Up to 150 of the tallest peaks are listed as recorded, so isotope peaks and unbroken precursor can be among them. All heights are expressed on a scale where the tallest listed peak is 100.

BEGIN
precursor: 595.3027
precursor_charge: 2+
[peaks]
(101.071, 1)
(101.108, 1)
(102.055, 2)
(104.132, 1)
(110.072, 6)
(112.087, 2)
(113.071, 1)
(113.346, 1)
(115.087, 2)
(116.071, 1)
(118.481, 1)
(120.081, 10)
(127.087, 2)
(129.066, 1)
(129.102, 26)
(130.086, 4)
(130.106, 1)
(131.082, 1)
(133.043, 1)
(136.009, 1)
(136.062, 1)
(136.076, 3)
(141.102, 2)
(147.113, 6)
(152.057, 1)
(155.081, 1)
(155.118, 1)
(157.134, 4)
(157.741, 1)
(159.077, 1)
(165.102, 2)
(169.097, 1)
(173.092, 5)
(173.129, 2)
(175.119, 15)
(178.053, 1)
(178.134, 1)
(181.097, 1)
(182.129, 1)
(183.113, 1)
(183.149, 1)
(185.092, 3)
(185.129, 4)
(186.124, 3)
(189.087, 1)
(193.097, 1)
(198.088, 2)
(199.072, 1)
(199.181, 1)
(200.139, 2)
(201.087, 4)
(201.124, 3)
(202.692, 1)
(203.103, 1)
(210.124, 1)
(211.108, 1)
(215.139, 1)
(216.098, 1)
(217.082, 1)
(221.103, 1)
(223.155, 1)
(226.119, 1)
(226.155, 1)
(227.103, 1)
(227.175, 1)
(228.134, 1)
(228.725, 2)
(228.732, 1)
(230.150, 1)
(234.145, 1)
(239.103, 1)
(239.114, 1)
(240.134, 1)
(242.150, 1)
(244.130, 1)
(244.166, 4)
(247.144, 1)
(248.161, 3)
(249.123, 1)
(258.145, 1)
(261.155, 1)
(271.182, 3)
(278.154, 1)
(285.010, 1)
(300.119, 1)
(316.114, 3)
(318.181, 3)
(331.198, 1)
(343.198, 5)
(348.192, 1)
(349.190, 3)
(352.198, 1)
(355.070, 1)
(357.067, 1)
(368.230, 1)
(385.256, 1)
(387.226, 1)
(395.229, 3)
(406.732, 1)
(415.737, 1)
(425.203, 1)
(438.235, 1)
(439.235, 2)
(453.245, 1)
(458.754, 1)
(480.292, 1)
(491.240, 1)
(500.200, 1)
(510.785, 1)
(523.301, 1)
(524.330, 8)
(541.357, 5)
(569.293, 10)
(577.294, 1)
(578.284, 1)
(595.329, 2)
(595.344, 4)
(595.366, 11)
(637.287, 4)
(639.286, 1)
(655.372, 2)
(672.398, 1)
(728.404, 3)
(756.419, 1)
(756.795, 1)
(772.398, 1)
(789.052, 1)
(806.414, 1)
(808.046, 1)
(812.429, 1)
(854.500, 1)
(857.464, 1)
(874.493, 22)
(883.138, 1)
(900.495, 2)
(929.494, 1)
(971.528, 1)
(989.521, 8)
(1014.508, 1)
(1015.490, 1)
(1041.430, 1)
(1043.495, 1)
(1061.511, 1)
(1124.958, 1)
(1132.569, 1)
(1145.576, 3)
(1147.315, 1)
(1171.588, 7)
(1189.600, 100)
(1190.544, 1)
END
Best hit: AEDTTMPIRR - fairly confident, 90%
Mass error: -1.1 ppm
Intensity explained: 45%
Bonds covered: 6 of 9
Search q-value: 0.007
From protein: Heterochromatin protein 1-binding protein 3 (Hp1bp3, Q3TEA8)
Position in protein: 34-43
Protein's organism: Mus musculus
Precursor neutral mass: 1188.591 Da
Explained peaks: [(1189.60, "parent"), (874.49, "y7"), (175.12, "y1"), (989.52, "y8"), (524.33, "y4-NH3"), (173.09, "a2"), (541.36, "y4"), (201.09, "b2"), (316.11, "b3"), (112.09, "Imm-R-NH3"), (102.06, "Imm-E"), (655.37, "y5-NH3"), (1015.49, "b9"), (672.40, "y5"), (756.42, "y6-NH3"), (857.46, "y7-NH3"), (387.23, "y6²⁺"), (500.20, "b5-H2O")]

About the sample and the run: Sample species: Mus musculus. Protease for the digest: trypsin. Spectra were acquired on Q Exactive HF. Charge deconvolution was applied to those fragments whose charge was readable.